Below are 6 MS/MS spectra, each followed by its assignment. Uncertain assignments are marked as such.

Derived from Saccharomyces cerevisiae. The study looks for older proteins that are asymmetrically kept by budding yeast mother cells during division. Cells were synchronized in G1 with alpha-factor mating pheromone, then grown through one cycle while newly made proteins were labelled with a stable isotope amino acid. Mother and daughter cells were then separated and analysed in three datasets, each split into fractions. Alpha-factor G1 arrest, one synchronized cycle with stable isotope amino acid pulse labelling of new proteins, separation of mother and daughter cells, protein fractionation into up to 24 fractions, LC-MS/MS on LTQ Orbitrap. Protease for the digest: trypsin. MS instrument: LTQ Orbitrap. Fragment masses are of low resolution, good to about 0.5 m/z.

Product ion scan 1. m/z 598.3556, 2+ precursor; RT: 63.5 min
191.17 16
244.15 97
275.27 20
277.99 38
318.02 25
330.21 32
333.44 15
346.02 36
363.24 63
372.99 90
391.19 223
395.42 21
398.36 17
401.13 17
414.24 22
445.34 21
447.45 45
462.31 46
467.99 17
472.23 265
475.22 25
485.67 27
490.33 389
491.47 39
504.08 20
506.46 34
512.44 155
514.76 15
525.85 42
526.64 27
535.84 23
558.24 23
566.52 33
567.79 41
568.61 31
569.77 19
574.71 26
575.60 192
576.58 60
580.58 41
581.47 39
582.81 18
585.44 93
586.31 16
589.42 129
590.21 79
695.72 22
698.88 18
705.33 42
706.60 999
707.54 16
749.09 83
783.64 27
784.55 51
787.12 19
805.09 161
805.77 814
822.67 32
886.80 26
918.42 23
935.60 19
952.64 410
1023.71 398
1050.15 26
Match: QDLIPSIGKPK
Certainty: about even
Measured neutral mass: 1194.697 Da
Peak identities: 952.64 (y9) | 244.15 (b2 or y2) | 589.42 (precursor-18(2+))

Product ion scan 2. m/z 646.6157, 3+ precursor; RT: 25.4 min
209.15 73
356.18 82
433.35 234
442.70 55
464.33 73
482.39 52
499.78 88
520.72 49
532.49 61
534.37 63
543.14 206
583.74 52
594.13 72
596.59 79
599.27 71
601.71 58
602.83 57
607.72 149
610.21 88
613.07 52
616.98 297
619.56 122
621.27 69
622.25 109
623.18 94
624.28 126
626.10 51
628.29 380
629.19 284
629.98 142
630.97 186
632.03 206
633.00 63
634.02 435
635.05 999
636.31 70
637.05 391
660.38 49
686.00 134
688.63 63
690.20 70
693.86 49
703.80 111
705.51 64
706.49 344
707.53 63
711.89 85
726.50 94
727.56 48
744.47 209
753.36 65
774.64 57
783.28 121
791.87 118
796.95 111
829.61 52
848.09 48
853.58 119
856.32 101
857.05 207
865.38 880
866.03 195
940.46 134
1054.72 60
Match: AHFC[+57.0215]GSSHNSFSSVSGNR
Certainty: almost certain
Formula: C79H116N28O28S; Cleavages seen: 12 of 17; Organism: Saccharomyces cerevisiae; Measured neutral mass: 1936.825 Da
Peak identities: 433.35 (y4) | 532.49 (y5 +V) | 619.56 (y6 +S) | 706.49 (y7 +S) | 853.58 (y8 +F) | 940.46 (y9 +S) | 1054.72 (y10 +N) | 596.59 (y11(2+) +H) | 711.89 (y14(2+) +GSS) | 791.87 (y15(2+) +C[+57.0215]) | 865.38 (y16(2+) +F) | 209.15 (b2 +AH) | 356.18 (b3 +F) | 499.78 (b9(2+)) | 543.14 (b10(2+) +S) | 616.98 (b11(2+) +F) | 703.80 (b13(2+) +SS) | 753.36 (b14(2+) +V) | 796.95 (b15(2+) +S) | 630.97 (y12-18(2+)) | 534.37 (b10-18(2+)) | 744.47 (b14-18(2+)) | 707.53 (y7 M+1)

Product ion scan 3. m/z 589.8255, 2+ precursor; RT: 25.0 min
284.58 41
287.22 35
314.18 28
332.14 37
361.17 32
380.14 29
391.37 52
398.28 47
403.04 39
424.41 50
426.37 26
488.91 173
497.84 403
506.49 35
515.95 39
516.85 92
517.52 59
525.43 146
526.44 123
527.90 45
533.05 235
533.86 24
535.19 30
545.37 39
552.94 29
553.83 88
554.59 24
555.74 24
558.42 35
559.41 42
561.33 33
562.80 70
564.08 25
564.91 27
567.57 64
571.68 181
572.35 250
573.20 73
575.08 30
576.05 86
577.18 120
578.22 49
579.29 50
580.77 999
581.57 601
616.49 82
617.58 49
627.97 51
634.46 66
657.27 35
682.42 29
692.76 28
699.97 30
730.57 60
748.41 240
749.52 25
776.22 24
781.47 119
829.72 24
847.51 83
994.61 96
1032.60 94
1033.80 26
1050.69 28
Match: IAFVNHVGGHK
Certainty: almost certain
Formula: C54H83N17O13; Cleavages seen: 7 of 10; Organism: Saccharomyces cerevisiae; Measured neutral mass: 1177.636 Da
Peak identities: 398.28 (y4) | 634.46 (y6 +HV) | 748.41 (y7 +N) | 847.51 (y8 +V) | 994.61 (y9 +F) | 497.84 (y9(2+)) | 545.37 (b5) | 682.42 (b6 +H) | 781.47 (b7 +V) | 1032.60 (b10 +GGH) | 516.85 (b10(2+)) | 314.18 (b3-18) | 580.77 (precursor-18(2+)) | 749.52 (y7 M+1) | 1033.80 (b10 M+1)

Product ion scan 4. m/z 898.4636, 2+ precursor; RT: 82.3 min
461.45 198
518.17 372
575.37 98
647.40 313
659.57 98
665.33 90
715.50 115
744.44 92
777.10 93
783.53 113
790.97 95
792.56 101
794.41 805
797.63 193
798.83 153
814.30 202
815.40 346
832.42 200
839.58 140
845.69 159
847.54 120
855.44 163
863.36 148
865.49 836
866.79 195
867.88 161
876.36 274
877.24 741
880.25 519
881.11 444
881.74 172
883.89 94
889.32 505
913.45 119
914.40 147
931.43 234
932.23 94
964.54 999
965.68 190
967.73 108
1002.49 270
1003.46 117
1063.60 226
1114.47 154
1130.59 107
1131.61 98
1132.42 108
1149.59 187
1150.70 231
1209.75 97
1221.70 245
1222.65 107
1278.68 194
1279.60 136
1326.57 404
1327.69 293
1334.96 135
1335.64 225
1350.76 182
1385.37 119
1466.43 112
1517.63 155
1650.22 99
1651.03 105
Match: FANLEASVVAFEGSINK
Certainty: almost certain
Formula: C81H126N20O26; Cleavages seen: 10 of 16; Organism: Saccharomyces cerevisiae; Measured neutral mass: 1794.913 Da
Peak identities: 518.17 (y5) | 647.40 (y6 +E) | 794.41 (y7 +F) | 865.49 (y8 +A) | 964.54 (y9 +V) | 1063.60 (y10 +V) | 1150.70 (y11 +S) | 1221.70 (y12 +A) | 1350.76 (y13 +E) | 575.37 (b5) | 832.42 (b8 +ASV) | 931.43 (b9 +V) | 1002.49 (b10 +A) | 1149.59 (b11 +F) | 1278.68 (b12 +E) | 1335.64 (b13 +G) | 815.40 (b8-17) | 913.45 (b9-18) | 914.40 (b9-17) | 889.32 (precursor-18(2+)) | 965.68 (y9 M+1) | 1003.46 (b10 M+1) | 1222.65 (y12 M+1) | 1279.60 (b12 M+1)

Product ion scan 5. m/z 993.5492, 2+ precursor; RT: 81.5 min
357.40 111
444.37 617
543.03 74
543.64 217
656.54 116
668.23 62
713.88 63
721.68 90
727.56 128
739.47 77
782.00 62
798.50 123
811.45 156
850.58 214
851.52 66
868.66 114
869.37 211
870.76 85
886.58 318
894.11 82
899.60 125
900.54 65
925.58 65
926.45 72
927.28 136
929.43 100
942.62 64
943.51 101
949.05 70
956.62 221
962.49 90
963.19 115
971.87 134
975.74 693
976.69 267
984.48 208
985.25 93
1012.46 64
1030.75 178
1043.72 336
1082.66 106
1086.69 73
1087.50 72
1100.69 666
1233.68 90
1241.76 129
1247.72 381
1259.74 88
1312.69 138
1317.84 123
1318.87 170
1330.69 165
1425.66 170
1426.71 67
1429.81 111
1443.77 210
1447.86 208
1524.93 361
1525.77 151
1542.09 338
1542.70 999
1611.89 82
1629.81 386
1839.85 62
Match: VIDVIKAFDKNSPNIANK
Certainty: more likely than not
Measured neutral mass: 1985.084 Da
Peak identities: 656.54 (y6) | 1100.69 (y10) | 1247.72 (y11 +F) | 1318.87 (y12 +A) | 739.47 (b7) | 886.58 (b8 +F) | 1330.69 (b12) | 1542.09 (b14 +PN) | 1839.85 (b17 +IAN) | 1082.66 (y10-18) | 1429.81 (y13-17) | 721.68 (b7-18) | 868.66 (b8-18) | 1312.69 (b12-18) | 1524.93 (b14-17) | 1525.77 (b14-17 M+1)

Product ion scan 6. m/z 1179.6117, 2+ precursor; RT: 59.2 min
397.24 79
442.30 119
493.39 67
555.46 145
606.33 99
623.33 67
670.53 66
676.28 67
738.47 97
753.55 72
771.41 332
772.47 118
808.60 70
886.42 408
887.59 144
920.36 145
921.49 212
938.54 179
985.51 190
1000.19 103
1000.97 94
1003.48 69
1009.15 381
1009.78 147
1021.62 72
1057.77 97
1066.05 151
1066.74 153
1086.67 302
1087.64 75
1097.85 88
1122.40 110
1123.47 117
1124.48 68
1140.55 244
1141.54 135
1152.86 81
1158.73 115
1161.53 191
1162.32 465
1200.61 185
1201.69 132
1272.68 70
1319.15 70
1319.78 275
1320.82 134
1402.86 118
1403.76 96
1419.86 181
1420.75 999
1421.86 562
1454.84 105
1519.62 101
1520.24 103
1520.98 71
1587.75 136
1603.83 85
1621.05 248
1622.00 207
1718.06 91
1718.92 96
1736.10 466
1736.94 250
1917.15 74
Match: unassigned
Measured neutral mass: 2357.209 Da